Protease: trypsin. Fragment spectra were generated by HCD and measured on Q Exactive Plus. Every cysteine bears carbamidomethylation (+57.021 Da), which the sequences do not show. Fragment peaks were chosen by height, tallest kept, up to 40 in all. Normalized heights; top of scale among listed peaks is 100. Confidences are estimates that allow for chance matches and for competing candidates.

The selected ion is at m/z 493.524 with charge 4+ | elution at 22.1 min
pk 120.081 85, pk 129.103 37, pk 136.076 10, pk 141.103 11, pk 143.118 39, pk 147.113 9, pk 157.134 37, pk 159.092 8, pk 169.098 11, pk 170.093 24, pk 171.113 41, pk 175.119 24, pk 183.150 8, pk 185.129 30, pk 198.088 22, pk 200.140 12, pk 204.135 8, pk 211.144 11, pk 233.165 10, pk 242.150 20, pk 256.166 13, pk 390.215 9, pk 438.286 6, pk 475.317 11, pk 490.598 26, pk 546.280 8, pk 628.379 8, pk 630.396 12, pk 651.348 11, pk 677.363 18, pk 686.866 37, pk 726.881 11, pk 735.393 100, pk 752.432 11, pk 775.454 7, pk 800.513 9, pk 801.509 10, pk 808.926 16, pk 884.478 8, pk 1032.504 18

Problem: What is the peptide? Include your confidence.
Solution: VAALFPALRPGGFQAHYR (firm, 99%)

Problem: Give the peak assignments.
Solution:
mz,ion
175.12,y1 +R
546.28,y4 +AHY
1032.50,y9
651.35,y11(2+) +LR
686.87,y12(2+) +A
735.39,y13(2+) +P
490.60,y13(3+)
808.93,y14(2+) +F
171.11,b2 +VA
242.15,b3 +A
726.88,y13-17(2+)
143.12,a2
141.10,internal-PA-28
157.13,internal-AL-28
169.10,internal-PA
185.13,internal-AL
256.17,internal-AAL
438.29,internal-PALR
120.08,F immonium
136.08,Y immonium